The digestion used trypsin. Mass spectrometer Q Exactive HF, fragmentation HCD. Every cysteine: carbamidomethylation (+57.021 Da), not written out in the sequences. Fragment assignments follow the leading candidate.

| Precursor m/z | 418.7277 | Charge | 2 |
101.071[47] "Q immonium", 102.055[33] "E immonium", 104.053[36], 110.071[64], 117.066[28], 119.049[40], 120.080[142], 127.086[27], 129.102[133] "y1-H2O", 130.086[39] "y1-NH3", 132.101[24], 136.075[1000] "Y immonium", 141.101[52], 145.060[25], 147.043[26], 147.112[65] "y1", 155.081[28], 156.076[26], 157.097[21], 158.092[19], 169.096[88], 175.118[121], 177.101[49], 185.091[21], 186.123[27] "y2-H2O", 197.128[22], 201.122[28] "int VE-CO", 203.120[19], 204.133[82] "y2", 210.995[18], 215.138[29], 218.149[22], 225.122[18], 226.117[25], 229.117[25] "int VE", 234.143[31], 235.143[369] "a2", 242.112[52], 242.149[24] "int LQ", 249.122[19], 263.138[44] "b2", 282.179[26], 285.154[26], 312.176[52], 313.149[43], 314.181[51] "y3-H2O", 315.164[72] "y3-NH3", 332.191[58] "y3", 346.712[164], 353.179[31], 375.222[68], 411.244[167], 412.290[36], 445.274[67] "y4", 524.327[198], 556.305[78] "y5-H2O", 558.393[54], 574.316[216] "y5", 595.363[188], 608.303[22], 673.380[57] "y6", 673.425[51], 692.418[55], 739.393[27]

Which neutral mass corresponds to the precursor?
835.441 Da, obtained as 2 × (m/z − 1.00728).

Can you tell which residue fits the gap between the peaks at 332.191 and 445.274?
Observed 113.083, residue mass 113.084, matched to leucine or isoleucine (L/I).

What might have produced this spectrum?
YVELQGK (99%)

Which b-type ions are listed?
b2.

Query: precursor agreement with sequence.
The theoretical value, m/z 418.7293, yields a relative error of -3.7 ppm.

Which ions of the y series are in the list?
y1, y2, y3, y4, y5 and y6.

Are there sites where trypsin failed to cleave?
No.